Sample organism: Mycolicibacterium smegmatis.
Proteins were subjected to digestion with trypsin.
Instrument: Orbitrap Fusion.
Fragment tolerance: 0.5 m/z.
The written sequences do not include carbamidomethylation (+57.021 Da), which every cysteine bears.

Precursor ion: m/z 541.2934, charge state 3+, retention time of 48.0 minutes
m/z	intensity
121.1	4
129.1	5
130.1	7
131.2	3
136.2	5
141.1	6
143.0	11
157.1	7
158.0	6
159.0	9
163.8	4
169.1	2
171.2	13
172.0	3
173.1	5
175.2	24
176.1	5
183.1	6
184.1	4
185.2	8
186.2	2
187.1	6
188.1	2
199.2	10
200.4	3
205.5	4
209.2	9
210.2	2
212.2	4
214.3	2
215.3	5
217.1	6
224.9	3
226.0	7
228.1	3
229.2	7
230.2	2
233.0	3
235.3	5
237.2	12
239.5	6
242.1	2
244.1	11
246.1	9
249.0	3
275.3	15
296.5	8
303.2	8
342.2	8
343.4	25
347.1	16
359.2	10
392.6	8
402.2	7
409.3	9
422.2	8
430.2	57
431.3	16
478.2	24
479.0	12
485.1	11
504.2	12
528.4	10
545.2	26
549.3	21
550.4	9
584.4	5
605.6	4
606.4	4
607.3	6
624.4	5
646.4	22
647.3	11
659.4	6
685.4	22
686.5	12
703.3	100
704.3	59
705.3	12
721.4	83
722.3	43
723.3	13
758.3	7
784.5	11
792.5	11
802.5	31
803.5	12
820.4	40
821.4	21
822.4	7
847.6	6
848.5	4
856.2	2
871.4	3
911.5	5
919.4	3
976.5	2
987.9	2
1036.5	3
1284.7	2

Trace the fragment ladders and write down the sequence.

In neutral form, the 3+ precursor at m/z 541.2934 has a mass of 1620.858 Da.

Starting from water plus a proton (19.018), the y series reads from the C-terminus:
y1 175.2: +156.2 = R
y2 246.1: +70.9 = A
y3 359.2: +113.1 = L/I
y4 430.2: +71.0 = A
y5 545.2: +115.0 = D
y6 646.4: +101.2 = T
y7 703.3: +56.9 = G
y8 802.5: +99.2 = V
From: last y ion; to: whole peptide (MH+); difference: 819.4 = a gap of unknown composition

b ladder (N-terminus first), start = proton (1.007):
b2 237.2: +236.2 = possibly H + V (order not shown)
b4 478.2: +241.0 = possibly K/Q + L/I (order not shown)
b5 549.3: +71.1 = A
b6 606.4: +57.1 = G
b7 721.4: +115.0 = D
b8 820.4: +99.0 = V
b9 919.4: +99.0 = V
b10 976.5: +57.1 = G

These singly charged ions give only part of the sequence: <236.2><241.0>AGDVVGTDALAR. L is written for L/I.

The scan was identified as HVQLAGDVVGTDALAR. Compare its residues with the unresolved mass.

Gap 236.2 -> HV (236.127)
Gap 241.0 -> QL (241.143)
Its calculated mass is 1620.858 Da, and the precursor gives 1620.858.

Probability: 0.99
Fragment matches:
* 175.2 = y1
* 183.1 = b3 2+
* 209.2 = a2
* 228.1 = y2-H2O
* 237.2 = b2
* 246.1 = y2
* 275.3 = b5 2+
* 342.2 = y3-NH3
* 347.1 = b3-H2O
* 359.2 = y3
* 430.2 = y4
* 431.3 = y4 13C
* 478.2 = b4
* 528.4 = y11-H2O 2+ or y5-NH3
* 545.2 = y5
* 549.3 = b5
* 550.4 = b5 13C
* 606.4 = b6
* 646.4 = y6
* 647.3 = y6 13C
* 703.3 = y7
* 704.3 = y7 13C
* 721.4 = b7
* 722.3 = b7 13C
* 802.5 = y8
* 803.5 = y8 13C
* 820.4 = b8
* 821.4 = b8 13C
* 919.4 = b9
* 976.5 = b10